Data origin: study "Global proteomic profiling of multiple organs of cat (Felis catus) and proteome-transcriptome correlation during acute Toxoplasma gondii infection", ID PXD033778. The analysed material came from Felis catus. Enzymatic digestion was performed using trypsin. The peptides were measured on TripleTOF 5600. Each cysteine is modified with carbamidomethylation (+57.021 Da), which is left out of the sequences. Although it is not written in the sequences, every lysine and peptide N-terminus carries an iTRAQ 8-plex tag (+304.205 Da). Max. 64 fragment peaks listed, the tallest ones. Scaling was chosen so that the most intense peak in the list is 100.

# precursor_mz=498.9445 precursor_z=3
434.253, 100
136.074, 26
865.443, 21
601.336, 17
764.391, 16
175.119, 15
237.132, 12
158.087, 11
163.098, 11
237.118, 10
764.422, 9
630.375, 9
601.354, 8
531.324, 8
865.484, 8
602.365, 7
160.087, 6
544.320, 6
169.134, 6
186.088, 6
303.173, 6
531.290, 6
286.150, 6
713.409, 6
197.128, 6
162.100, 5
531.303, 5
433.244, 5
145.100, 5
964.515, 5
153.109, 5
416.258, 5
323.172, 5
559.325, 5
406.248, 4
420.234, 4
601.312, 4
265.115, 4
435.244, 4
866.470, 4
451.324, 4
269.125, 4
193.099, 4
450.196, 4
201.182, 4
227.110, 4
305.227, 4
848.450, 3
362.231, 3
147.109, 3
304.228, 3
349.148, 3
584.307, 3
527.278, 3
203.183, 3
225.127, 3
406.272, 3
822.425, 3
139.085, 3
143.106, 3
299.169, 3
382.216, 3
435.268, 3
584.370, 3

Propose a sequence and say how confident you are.
EPVTYGQLQR 99%

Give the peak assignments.
immonium Y (136.074); y1 (175.119); internal GQ (186.088); internal PV (197.128); internal TY (265.115); y2-NH3 (286.150); internal GQL (299.169); y2 (303.173); internal YGQ (349.148); y3 (416.258); b1 (434.253); internal TYGQ (450.196); y9 2+ (531.290); b2 (531.303); y4 (544.320); y5-NH3 (584.307); y5 (601.336); a3 (602.365); b3 (630.375); b4-H2O (713.409); y6 (764.391); y7 (865.443); y8 (964.515)

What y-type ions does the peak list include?
y1, y2, y3, y4, y5, y6, y7, y8 and y9.